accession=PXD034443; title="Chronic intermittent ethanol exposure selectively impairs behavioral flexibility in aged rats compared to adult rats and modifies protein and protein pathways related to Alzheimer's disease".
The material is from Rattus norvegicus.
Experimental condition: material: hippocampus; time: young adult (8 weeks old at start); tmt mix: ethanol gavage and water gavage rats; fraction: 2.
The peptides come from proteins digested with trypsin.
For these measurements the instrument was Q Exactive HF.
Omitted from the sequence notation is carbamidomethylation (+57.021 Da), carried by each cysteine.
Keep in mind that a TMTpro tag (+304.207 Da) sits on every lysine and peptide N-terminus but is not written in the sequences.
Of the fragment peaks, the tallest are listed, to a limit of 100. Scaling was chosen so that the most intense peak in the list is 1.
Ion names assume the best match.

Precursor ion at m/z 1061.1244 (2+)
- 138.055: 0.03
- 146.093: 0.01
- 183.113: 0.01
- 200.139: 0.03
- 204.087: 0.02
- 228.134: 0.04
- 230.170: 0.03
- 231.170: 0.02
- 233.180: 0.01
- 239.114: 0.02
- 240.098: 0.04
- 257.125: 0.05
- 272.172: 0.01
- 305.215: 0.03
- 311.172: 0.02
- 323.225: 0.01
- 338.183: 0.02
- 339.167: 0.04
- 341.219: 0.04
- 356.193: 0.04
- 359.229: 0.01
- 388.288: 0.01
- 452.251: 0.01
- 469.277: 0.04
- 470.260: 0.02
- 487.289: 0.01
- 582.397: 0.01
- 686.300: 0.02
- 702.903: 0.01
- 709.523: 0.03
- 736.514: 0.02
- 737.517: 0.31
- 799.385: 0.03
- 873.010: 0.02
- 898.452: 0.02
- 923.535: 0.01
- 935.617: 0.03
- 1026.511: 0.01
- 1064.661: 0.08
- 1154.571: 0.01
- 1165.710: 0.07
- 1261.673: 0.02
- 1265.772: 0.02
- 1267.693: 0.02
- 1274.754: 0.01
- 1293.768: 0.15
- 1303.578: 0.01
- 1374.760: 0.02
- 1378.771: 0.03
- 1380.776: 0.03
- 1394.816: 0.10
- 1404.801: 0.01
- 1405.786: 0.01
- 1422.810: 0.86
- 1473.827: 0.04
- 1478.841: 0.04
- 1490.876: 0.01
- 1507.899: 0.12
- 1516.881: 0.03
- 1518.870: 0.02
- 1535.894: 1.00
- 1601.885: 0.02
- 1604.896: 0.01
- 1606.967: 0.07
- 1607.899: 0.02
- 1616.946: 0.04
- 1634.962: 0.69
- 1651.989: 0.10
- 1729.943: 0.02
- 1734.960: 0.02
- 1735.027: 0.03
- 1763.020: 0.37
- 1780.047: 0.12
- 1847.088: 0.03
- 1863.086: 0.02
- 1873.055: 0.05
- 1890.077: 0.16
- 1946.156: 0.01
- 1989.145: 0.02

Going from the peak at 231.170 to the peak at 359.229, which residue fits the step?
Peak-to-peak difference 128.059; matches glutamine (Q), residue mass 128.059.

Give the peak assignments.
231.170 is y2+; 359.229 is y3+; 487.289 is y4+; 737.517 is b1+; 935.617 is b3+; 1064.661 is b4+; 1165.710 is b5+; 1293.768 is b6+; 1422.810 is b7+; 1535.894 is b8+; 1634.962 is b9+; 1763.020 is b10+; 341.219 is y3-H2O+; 469.277 is y4-H2O+; 470.260 is y4-NH3+; 1404.801 is b7-H2O+; 1405.786 is b7-NH3+; 702.903 is b7-H2O++; 1518.870 is b8-NH3+; 1616.946 is b9-H2O+; 873.010 is b10-H2O++; 1873.055 is b11-H2O+; 709.523 is a1+; 1265.772 is a6+; 1394.816 is a7+; 1507.899 is a8+; 1606.967 is a9+; 1735.027 is a10+; 200.139 is internal VQ-CO; 228.134 is internal VQ; 257.125 is internal QQ; 356.193 is internal VQQ; 686.300 is internal PTETQE; 305.215 is tag ion

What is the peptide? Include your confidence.
KPTETQELVQQVL [99%]

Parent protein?
AP-1 complex subunit beta-1 (Ap1b1, P52303), residues 495 to 507.

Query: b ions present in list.
b1, b3, b4, b5, b6, b7, b8, b9 and b10.

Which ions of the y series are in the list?
y2, y3 and y4.

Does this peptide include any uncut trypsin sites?
None were missed.